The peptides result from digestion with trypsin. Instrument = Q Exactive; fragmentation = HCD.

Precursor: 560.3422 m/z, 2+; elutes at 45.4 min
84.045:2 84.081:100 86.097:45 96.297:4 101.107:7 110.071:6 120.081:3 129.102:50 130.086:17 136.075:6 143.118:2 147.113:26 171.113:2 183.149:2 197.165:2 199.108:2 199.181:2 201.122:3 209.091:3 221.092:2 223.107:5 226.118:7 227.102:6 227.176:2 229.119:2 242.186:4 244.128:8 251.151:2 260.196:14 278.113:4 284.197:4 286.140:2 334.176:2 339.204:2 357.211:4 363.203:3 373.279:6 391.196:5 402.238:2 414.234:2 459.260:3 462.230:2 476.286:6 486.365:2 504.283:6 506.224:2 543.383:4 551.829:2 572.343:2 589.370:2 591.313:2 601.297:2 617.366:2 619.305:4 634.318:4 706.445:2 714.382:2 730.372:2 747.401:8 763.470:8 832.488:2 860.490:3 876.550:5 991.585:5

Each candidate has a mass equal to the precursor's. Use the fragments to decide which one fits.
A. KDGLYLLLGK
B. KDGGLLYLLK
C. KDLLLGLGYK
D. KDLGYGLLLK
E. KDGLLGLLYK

D fits best.

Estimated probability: 99%
Labelled peaks:
84.081 imm(K-NH3)
86.097 imm(L/I)
101.107 a1
129.102 y1-H2O
130.086 y1-NH3
136.075 imm(Y)
143.118 internal-LG-CO
147.113 y1
171.113 internal-LG
199.181 internal-LL-CO
201.122 internal-DL-CO
221.092 internal-GY
226.118 b2-H2O
227.102 b2-NH3
227.176 internal-LL
229.119 internal-DL
242.186 y2-H2O
244.128 b2
260.196 y2
278.113 internal-GYG
284.197 internal-GLL
286.140 internal-DLG
334.176 internal-LGY
339.204 b3-H2O
357.211 b3
373.279 y3
391.196 internal-LGYG
414.234 b4
486.365 y4
543.383 y5
551.829 prec-NH3++
634.318 b6
706.445 y6
730.372 b7-NH3
747.401 b7
763.470 y7
832.488 a8
860.490 b8
876.550 y8
991.585 y9